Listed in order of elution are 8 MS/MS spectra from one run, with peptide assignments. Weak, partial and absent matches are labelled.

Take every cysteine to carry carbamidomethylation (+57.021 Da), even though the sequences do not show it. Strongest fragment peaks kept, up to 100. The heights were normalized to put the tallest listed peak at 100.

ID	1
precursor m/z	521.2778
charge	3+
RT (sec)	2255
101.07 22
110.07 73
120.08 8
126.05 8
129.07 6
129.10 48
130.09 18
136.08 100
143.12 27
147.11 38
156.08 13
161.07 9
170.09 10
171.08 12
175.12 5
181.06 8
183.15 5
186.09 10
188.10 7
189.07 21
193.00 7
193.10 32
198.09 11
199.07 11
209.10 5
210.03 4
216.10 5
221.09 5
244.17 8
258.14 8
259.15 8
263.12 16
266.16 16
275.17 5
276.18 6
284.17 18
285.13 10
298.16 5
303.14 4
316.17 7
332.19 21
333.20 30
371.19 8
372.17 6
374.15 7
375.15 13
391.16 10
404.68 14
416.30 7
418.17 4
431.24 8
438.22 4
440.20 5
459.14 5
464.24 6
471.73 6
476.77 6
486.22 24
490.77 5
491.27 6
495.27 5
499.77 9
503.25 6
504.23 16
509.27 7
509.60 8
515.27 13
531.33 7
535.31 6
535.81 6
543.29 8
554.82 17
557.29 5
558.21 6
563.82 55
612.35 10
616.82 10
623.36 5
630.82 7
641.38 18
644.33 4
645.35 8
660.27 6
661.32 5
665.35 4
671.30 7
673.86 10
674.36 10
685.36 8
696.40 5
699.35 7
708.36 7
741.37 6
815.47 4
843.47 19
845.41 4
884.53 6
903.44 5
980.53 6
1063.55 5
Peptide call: QSGYGGQTK(+14.02)PIFHK
Certainty: 90%
Mods: methylation on K9
Theoretical neutral mass: 1560.8049 Da
Share of listed intensity explained: 54%
Observed mass: 1560.812 Da
Order taken from the database: Q1-S2, G6-Q7, T8-K9, P10-I11
Fragment annotation: 147.11 -> y1+, 284.17 -> y2+, 431.24 -> y3+, 641.38 -> y5+, 884.53 -> y7+, 535.31 -> y9++, 563.82 -> y10++, 645.35 -> y11++, 673.86 -> y12++, 216.10 -> b2+, 708.36 -> b13++, 129.10 -> y1-H2O+, 130.09 -> y1-NH3+, 266.16 -> y2-H2O+, 554.82 -> y10-H2O++, 665.35 -> y12-NH3++, 198.09 -> b2-H2O+, 199.07 -> b2-NH3+, 418.17 -> b4-H2O+, 660.27 -> b7-H2O+, 903.44 -> b9-H2O+, 557.29 -> b11-H2O++, 630.82 -> b12-H2O++, 699.35 -> b13-H2O++, 101.07 -> a1+, 188.10 -> a2+, 515.27 -> precursor-H2O+++, 186.09 -> internal GQ, 193.10 -> internal GY-CO, 221.09 -> internal GY, 244.17 -> internal TK(+14.02), 285.13 -> internal FH, 495.27 -> internal PIFH, 110.07 -> imm(H), 120.08 -> imm(F), 136.08 -> imm(Y), 535.81 -> y9++ 13C, 674.36 -> y12++ 13C

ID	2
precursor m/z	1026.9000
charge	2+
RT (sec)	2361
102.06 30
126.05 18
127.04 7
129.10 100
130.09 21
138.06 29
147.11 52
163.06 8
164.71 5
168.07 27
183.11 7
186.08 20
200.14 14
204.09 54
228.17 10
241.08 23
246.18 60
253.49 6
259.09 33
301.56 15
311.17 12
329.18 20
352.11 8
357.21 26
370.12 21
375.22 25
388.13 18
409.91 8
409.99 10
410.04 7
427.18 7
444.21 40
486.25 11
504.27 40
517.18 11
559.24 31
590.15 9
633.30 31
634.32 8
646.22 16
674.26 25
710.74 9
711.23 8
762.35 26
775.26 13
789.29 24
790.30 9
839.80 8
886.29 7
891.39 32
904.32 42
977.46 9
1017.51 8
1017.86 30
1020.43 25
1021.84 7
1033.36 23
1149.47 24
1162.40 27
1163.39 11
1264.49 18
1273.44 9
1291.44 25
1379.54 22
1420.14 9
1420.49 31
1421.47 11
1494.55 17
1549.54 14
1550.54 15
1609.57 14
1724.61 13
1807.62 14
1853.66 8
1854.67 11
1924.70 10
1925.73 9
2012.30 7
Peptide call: no reliable match
Observed mass: 2051.785 Da

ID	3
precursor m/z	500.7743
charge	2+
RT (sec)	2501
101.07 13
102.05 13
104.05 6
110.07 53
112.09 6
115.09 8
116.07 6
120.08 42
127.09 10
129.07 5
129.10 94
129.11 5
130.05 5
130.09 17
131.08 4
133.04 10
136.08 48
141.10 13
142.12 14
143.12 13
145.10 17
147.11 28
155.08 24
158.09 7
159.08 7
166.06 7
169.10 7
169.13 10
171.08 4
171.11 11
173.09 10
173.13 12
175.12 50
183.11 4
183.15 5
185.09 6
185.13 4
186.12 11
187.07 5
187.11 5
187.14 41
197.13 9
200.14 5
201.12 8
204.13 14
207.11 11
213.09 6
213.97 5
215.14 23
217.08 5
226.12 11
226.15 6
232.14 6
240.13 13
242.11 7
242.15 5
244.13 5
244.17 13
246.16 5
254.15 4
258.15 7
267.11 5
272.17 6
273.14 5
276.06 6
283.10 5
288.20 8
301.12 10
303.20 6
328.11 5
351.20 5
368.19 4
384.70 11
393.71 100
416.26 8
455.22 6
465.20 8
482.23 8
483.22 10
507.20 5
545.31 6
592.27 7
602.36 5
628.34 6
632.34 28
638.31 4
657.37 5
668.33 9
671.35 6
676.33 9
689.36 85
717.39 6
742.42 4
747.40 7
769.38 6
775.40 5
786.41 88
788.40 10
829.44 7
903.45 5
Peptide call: ITPGSEQIR
Certainty: 99%
Mods: none
Theoretical neutral mass: 999.5349 Da
Share of listed intensity explained: 39%
Observed mass: 999.534 Da
Order taken from the database: I1-T2
Fragment annotation: 175.12 -> y1+, 288.20 -> y2+, 416.26 -> y3+, 545.31 -> y4+, 632.34 -> y5+, 689.36 -> y6+, 786.41 -> y7+, 393.71 -> y7++, 215.14 -> b2+, 158.09 -> y1-NH3+, 671.35 -> y6-H2O+, 769.38 -> y7-NH3+, 384.70 -> y7-H2O++, 197.13 -> b2-H2O+, 351.20 -> b4-H2O+, 187.14 -> a2+, 242.11 -> internal PGS, 101.07 -> imm(Q), 102.05 -> imm(E), 112.09 -> imm(R-NH3), 129.11 -> imm(R)

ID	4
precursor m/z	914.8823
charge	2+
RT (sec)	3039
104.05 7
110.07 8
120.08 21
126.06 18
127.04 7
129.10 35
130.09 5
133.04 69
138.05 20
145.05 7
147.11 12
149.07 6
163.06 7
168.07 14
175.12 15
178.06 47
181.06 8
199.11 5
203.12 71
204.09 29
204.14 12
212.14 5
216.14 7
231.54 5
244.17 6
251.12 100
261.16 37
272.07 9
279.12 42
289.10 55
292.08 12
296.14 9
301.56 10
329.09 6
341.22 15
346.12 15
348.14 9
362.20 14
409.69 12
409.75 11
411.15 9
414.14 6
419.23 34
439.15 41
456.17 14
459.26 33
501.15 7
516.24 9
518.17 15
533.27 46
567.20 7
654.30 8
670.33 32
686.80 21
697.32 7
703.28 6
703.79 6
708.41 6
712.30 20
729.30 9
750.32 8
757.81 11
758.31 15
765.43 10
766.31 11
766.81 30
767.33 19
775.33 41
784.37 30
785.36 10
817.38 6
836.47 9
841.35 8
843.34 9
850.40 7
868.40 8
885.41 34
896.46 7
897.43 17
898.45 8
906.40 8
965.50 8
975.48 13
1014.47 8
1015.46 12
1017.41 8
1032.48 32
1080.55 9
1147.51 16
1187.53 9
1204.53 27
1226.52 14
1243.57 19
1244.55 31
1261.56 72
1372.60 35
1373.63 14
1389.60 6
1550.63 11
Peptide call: FMCQGGDFTNHNGTGGK isolated at M+1
Certainty: 99%
Mods: only the fixed ones
Theoretical neutral mass: 1826.7465 Da
Share of listed intensity explained: 54%
Observed mass: 1827.750 Da (M+1 peak)
Order taken from the database: F1-M2
Fragment annotation: 147.11 -> y1+, 204.14 -> y2+, 261.16 -> y3+, 362.20 -> y4+, 419.23 -> y5+, 533.27 -> y6+, 670.33 -> y7+, 784.37 -> y8+, 885.41 -> y9+, 1032.48 -> y10+, 1147.51 -> y11+, 1204.53 -> y12+, 1261.56 -> y13+, 775.33 -> y15++, 279.12 -> b2+, 439.15 -> b3+, 567.20 -> b4+, 129.10 -> y1-H2O+, 130.09 -> y1-NH3+, 516.24 -> y6-NH3+, 767.33 -> y8-NH3+, 1014.47 -> y10-H2O+, 1015.46 -> y10-NH3+, 686.80 -> y14-NH3++, 766.81 -> y15-NH3++, 251.12 -> a2+, 411.15 -> a3+, 289.10 -> internal CQ, 292.08 -> internal MC, 346.12 -> internal CQG, 104.05 -> imm(M), 110.07 -> imm(H), 120.08 -> imm(F), 133.04 -> imm(C(cam))

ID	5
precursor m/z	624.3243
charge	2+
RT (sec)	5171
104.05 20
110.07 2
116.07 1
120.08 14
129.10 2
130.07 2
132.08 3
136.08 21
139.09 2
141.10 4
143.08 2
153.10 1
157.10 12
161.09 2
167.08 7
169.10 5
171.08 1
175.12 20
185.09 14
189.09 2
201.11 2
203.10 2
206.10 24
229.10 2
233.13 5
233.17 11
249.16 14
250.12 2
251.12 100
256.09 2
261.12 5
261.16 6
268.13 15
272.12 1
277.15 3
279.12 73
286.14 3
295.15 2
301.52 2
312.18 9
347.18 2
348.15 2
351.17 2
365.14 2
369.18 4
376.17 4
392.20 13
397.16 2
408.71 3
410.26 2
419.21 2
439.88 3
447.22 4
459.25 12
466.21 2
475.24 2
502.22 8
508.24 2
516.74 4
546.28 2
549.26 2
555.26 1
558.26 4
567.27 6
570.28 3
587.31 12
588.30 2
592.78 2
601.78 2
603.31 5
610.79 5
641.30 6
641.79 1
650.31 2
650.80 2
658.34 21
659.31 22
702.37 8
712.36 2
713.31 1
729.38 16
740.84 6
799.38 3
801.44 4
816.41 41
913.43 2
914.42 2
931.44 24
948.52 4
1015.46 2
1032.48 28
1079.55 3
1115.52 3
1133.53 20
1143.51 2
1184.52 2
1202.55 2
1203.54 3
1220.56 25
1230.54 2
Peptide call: APMFVVGVNEGK
Certainty: 70%
Observed mass: 1246.634 Da
Fragment annotation: 447.22 -> y4+, 603.31 -> y6+, 948.52 -> y9+, 1079.55 -> y10+, 169.10 -> b2+, 546.28 -> b5+, 702.37 -> b7+, 801.44 -> b8+, 129.10 -> y1-H2O+, 141.10 -> a2+, 104.05 -> imm(M), 120.08 -> imm(F)

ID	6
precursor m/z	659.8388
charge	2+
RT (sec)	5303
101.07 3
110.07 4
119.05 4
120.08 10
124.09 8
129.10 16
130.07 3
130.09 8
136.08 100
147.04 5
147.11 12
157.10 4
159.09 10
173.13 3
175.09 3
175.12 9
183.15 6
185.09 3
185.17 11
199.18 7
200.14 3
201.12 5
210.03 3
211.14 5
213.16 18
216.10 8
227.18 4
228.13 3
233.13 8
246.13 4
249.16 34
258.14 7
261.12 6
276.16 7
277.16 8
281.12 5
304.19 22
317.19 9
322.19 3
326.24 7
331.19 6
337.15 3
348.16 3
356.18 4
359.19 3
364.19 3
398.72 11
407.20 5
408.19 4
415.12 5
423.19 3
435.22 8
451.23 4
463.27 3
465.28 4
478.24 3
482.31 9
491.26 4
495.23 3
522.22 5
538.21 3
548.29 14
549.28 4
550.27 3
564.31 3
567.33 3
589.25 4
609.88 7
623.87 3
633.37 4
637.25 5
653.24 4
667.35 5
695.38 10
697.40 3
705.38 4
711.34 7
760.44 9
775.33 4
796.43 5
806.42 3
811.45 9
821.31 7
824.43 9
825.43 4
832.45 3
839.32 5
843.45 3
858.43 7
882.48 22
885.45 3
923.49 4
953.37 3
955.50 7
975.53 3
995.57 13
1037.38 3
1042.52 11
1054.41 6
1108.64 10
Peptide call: YISPYFINSSK
Certainty: 80%
Observed mass: 1317.663 Da
Fragment annotation: 147.11 -> y1+, 435.22 -> y4+, 695.38 -> y6+, 858.43 -> y7+, 955.50 -> y8+, 478.24 -> y8++, 1042.52 -> y9+, 277.16 -> b2+, 364.19 -> b3+, 129.10 -> y1-H2O+, 130.09 -> y1-NH3+, 249.16 -> a2+, 348.16 -> internal SPY, 408.19 -> internal PYF, 120.08 -> imm(F), 136.08 -> imm(Y)

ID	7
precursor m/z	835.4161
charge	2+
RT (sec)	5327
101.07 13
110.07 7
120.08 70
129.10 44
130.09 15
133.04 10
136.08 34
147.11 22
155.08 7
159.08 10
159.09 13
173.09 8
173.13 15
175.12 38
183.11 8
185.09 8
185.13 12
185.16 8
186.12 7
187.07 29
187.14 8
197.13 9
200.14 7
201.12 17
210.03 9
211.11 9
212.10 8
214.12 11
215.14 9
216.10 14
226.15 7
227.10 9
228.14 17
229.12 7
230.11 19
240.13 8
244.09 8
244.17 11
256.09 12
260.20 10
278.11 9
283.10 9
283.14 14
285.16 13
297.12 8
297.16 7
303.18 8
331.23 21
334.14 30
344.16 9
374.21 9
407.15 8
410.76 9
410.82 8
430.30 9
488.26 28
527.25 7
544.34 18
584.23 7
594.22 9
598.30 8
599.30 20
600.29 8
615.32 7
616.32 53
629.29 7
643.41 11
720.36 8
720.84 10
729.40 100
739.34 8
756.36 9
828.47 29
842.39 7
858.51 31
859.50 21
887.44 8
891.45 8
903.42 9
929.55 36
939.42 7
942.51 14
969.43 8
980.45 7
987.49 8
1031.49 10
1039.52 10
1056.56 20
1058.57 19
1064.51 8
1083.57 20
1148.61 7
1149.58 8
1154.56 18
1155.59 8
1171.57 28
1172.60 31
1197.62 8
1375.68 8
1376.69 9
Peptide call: GEFYNEASQVNVAIK isolated at M+1
Certainty: 99%
Mods: none
Theoretical neutral mass: 1667.8155 Da
Share of listed intensity explained: 30%
Observed mass: 1668.818 Da (M+1 peak)
Order taken from the database: G1-E2, Y4-N5, S8-Q9
Fragment annotation: 147.11 -> y1+, 260.20 -> y2+, 331.23 -> y3+, 430.30 -> y4+, 544.34 -> y5+, 643.41 -> y6+, 858.51 -> y8+, 929.55 -> y9+, 1058.57 -> y10+, 187.07 -> b2+, 334.14 -> b3+, 129.10 -> y1-H2O+, 130.09 -> y1-NH3+, 1155.59 -> y11-NH3+, 594.22 -> b5-NH3+, 159.08 -> a2+, 407.15 -> internal YNE, 101.07 -> imm(Q), 120.08 -> imm(F), 136.08 -> imm(Y)

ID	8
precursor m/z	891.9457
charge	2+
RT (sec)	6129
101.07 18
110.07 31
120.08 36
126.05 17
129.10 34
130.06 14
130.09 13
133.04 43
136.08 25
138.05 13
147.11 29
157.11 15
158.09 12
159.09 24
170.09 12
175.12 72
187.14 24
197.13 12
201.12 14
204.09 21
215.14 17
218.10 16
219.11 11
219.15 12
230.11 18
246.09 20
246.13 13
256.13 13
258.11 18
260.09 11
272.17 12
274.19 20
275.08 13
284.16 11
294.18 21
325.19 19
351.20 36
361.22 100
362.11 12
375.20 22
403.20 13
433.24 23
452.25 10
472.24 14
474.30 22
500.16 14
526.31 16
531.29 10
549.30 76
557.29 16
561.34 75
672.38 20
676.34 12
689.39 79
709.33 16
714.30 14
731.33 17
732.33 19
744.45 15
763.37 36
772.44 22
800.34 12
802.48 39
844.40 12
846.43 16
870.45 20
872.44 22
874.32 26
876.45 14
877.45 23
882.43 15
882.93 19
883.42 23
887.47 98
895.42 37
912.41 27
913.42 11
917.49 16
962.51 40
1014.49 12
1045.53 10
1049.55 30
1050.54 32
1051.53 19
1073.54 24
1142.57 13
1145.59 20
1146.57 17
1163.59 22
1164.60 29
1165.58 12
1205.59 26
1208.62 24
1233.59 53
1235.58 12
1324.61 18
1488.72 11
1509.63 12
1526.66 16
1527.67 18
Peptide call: RQIQFVDWCPTGFK isolated at M+1
Certainty: 99%
Mods: only the fixed ones
Theoretical neutral mass: 1780.8719 Da
Share of listed intensity explained: 34%
Observed mass: 1781.877 Da (M+1 peak)
Order taken from the database: R1-Q4, F5-V6
Fragment annotation: 147.11 -> y1+, 294.18 -> y2+, 351.20 -> y3+, 452.25 -> y4+, 549.30 -> y5+, 709.33 -> y6+, 895.42 -> y7+, 526.31 -> b4+, 772.44 -> b6+, 887.47 -> b7+, 1073.54 -> b8+, 1233.59 -> b9+, 1488.72 -> b12+, 129.10 -> y1-H2O+, 130.09 -> y1-NH3+, 531.29 -> y5-H2O+, 870.45 -> b7-NH3+, 744.45 -> a6+, 1205.59 -> a9+, 882.43 -> precursor-H2O++, 882.93 -> precursor-NH3++, 256.13 -> internal PTG, 375.20 -> internal QFV, 403.20 -> internal PTGF, 101.07 -> imm(Q), 120.08 -> imm(F), 133.04 -> imm(C(cam)), 159.09 -> imm(W), 883.42 -> precursor-NH3++ 13C

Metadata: The sample was taken from Dreissena rostriformis bugensis. Digestive gland lysed in urea/thiourea/CHAPS buffer, sonicated, reduced, alkylated and trypsin-digested in solution; nano-LC on PepMap C18 (50 cm) with 170 min gradient; Q Exactive HF-X data-dependent acquisition, top 15. Recorded for this sample: material: digestive gland. The protease used was trypsin. Mass spectrometer used: Q Exactive HF-X.